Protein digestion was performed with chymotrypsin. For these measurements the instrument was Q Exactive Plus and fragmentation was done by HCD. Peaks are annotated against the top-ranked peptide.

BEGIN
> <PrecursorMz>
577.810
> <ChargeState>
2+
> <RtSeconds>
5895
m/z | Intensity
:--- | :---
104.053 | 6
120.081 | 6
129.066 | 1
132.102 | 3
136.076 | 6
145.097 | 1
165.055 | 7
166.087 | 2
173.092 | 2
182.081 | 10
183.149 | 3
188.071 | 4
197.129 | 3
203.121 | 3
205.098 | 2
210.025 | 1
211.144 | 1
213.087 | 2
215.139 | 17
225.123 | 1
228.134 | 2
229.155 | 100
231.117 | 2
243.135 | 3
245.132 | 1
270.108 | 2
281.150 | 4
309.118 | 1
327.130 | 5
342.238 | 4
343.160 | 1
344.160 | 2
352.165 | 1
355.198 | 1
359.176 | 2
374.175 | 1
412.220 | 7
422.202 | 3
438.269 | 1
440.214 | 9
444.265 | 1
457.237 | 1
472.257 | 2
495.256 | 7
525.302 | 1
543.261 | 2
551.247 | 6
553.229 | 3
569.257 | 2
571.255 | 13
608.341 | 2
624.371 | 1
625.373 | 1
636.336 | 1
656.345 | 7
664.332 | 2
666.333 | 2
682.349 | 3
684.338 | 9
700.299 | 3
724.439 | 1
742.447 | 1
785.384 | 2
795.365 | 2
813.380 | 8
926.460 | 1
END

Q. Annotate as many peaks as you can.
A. y2 = 229.16; a2 = 215.14; internal-PDGGLM = 571.26; internal-PDGGL = 440.21; b8 = 813.38; Imm-M = 104.05; b6-H2O = 551.25; internal-PDGG = 327.13; y3 = 342.24; b2 = 243.14; y1 = 132.10; b7 = 682.35; internal-PD = 213.09; b7-H2O = 664.33; internal-GGLM = 359.18; b8-H2O = 795.37; internal-GGL = 228.13; a8 = 785.38; internal-PDG = 270.11; b6 = 569.26; b9 = 926.46; b2-H2O = 225.12; y2-H2O = 211.14; internal-LM = 245.13; internal-DGGL = 343.16

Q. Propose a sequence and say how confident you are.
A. EIPDGGLMLPL, 99%

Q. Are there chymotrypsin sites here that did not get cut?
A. n = 1; after L7.

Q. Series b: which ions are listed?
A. b2, b6, b7, b8 and b9.

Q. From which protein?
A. Coronin-1A (CORO1A, P31146), residues 110 to 120.